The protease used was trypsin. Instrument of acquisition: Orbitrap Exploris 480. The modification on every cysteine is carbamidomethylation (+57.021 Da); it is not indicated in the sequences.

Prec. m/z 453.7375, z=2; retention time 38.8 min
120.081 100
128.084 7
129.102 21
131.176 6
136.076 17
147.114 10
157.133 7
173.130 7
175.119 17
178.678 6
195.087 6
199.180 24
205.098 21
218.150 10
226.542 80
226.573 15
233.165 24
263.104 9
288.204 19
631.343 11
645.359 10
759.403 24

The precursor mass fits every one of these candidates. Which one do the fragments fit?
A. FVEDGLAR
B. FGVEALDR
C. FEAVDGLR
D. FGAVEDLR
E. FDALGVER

Best fit: D
b and y ions matched in the spectrum: 2 for A, 3 for B, 3 for C, 5 for D and 3 for E.

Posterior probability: 99%
Fragment assignments: 120.081 -> F immonium; 759.403 -> y(7); 205.098 -> b(2); 288.204 -> y(2); 175.119 -> y(1); 631.343 -> y(5)